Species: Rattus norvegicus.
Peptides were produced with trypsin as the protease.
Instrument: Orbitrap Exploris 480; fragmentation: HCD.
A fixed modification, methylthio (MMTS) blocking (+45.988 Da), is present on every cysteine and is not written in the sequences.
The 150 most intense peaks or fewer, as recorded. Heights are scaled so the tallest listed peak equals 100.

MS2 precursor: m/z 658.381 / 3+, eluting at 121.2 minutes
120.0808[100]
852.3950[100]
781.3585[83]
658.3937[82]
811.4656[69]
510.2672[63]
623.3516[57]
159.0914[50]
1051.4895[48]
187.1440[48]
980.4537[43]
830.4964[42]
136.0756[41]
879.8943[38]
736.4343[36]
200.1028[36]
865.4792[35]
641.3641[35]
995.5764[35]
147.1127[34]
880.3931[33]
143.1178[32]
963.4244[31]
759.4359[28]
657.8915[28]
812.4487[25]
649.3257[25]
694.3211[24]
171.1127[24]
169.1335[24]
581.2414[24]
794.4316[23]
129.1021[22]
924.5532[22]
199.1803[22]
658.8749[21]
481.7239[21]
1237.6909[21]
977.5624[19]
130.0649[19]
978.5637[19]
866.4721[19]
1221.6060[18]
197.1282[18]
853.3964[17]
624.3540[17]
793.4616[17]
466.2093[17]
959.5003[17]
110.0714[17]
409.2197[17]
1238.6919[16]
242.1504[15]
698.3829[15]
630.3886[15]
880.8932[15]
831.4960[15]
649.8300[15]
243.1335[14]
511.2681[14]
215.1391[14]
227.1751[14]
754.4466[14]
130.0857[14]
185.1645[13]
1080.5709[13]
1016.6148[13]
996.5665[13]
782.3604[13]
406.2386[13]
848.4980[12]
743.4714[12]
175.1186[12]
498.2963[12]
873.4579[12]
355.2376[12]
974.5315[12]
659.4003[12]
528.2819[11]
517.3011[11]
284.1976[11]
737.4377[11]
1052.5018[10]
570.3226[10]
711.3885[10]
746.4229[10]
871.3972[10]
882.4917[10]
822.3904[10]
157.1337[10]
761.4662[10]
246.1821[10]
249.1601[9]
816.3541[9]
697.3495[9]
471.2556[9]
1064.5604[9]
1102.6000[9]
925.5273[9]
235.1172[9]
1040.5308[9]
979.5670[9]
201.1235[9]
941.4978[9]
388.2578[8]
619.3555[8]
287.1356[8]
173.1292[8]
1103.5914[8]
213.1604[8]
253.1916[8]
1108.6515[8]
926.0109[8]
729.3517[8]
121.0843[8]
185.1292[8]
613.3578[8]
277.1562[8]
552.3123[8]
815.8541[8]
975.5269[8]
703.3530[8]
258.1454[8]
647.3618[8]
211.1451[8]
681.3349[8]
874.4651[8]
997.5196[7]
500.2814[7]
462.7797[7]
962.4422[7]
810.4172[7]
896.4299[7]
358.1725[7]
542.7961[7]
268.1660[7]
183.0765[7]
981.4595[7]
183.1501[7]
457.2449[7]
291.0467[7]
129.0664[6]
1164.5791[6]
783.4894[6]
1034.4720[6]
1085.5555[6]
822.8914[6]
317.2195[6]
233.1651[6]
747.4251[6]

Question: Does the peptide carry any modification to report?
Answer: No, none.

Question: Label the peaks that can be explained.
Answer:
* 175.12 = y1
* 409.22 = y3
* 510.27 = y4
* 623.35 = y5
* 736.43 = y6
* 865.48 = y7
* 227.18 = b2
* 761.47 = b7
* 848.50 = b8
* 995.58 = b9
* 1108.65 = b10
* 1237.69 = b11
* 619.36 = b11++
* 647.36 = y11-H2O++
* 830.50 = b8-H2O
* 977.56 = b9-H2O
* 199.18 = a2
* 110.07 = immonium H
* 120.08 = immonium F
* 136.08 = immonium Y
* 121.08 = immonium F iso1
* 511.27 = y4 iso1
* 624.35 = y5 iso1
* 737.44 = y6 iso1
* 831.50 = b8-H2O iso1
* 978.56 = b9-H2O iso1
* 979.57 = b9-H2O iso2
* 1238.69 = b11 iso1

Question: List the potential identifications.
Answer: LLALHNVSFLELLTAYR
How sure: 99%